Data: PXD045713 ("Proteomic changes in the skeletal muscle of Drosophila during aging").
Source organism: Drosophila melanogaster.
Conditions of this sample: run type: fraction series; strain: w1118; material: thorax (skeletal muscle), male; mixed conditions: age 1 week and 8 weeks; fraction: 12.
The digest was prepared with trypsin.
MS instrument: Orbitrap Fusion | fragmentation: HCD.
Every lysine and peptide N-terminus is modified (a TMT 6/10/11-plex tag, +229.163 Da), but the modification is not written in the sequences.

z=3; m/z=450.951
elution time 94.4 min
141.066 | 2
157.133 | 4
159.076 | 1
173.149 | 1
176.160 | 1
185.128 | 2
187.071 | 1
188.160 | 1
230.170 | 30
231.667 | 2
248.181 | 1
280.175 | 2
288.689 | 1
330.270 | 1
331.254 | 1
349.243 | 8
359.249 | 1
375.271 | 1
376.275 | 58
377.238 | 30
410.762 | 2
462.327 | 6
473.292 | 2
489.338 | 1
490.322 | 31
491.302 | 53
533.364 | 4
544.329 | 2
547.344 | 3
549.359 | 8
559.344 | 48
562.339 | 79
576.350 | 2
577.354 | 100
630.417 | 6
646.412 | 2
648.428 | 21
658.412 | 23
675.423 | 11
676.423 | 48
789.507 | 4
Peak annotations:
* 376.275 = y1
* 491.302 = y2
* 562.339 = y3
* 675.423 = y4
* 377.238 = b1
* 490.322 = b2
* 577.354 = b3
* 676.423 = b4
* 789.507 = b5
* 359.249 = y1-17
* 473.292 = y2-18
* 544.329 = y3-18
* 559.344 = b3-18
* 658.412 = b4-18
* 349.243 = a1
* 462.327 = a2
* 549.359 = a3
* 648.428 = a4
* 157.133 = internal-IA-28
* 159.076 = internal-AD-28
* 185.128 = internal-IA
* 187.071 = internal-AD
* 230.170 = cleaved tag
Leading candidate: FISVIADK
How sure: 99%
Modifications: only the fixed ones
Molecular formula: C58[13C]8H109N11[15N]2O16
Monoisotopic mass: 1349.8324 Da
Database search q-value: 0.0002
Precursor neutral mass: 1349.831 Da
Residues whose order the peaks leave open: none